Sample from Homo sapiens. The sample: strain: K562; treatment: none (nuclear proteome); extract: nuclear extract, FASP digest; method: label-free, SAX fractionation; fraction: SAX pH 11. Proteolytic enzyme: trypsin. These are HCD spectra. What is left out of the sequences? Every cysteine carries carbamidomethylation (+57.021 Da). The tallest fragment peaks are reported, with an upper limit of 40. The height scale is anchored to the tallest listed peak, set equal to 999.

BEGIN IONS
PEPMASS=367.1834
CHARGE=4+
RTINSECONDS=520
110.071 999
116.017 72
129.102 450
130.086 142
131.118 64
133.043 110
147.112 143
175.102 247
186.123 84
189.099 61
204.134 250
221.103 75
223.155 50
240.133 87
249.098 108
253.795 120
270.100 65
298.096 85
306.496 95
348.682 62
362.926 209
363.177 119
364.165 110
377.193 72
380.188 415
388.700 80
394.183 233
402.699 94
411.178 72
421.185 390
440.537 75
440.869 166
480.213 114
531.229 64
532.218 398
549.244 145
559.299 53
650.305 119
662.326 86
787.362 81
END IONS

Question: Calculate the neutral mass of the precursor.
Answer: First m/z − 1.00728, then × 4: 1464.704 Da.

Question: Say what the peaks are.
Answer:
147.11	y(1)+
204.13	y(2)+
364.17	y(3)+
421.19	y(4)+
549.24	y(5)+
662.33	y(6)+
480.21	y(8)++
402.70	b(6)++
306.50	b(7)+++
440.54	b(11)+++
129.10	y(1)-H2O+
130.09	y(1)-NH3+
186.12	y(2)-H2O+
532.22	y(5)-NH3+
240.13	b(2)-NH3+
377.19	b(3)-NH3+
189.10	b(3)-NH3++
650.31	b(5)-NH3+
787.36	b(6)-NH3+
394.18	b(6)-NH3++
362.93	precursor-NH3++++
270.10	internal-CH-CO
298.10	internal-CH
411.18	internal-HIC
110.07	immonium H
133.04	immonium C(cam)
363.18	precursor-NH3++++ iso1

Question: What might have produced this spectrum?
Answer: KQHICHIQGCGK
Confidence in the match: 0.99

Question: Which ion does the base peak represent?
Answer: The peak at m/z 110.071 is assigned to immonium H, which represents the immonium ion of histidine.